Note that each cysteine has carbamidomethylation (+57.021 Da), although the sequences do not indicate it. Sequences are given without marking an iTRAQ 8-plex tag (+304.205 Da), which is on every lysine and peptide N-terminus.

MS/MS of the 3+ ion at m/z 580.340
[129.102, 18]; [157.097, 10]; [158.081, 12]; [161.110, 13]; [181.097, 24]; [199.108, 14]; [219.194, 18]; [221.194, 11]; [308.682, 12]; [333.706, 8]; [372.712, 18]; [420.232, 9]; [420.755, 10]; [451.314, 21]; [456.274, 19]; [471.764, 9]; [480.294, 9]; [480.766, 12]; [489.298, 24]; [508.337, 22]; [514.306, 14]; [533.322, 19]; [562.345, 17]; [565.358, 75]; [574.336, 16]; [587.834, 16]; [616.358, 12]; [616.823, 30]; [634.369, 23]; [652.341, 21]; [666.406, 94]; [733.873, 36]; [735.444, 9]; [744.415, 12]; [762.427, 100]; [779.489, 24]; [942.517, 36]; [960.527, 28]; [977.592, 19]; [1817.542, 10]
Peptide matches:
* DLTQPTITGGK: 99%
Modified residues: only the fixed ones; Molecular formula: C62[13C]14H131N19[15N]2O24; Theoretical neutral mass: 1738.0086 Da; Share of listed intensity explained: 64%; Bonds covered: 8 of 10
Fragment annotation: 451.31: y1, 508.34: y2, 565.36: y3, 666.41: y4, 333.71: y4++, 779.49: y5, 977.59: y7, 489.30: y7++, 533.32: b2, 634.37: b3, 762.43: b4, 960.53: b6, 480.29: y7-H2O++, 616.36: b3-H2O, 744.42: b4-H2O, 942.52: b6-H2O, 574.34: parent-H2O+++, 181.10: int(PT-H2O), 199.11: int(PT)

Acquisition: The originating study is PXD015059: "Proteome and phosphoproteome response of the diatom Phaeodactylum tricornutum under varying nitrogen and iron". The sample was sourced from Phaeodactylum tricornutum. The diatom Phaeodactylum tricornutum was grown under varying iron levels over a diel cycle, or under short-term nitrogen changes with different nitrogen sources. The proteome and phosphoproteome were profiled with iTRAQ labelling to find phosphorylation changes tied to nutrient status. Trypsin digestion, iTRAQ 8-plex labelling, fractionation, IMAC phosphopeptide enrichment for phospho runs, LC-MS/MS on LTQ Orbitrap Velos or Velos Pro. The instrument was LTQ Orbitrap Velos.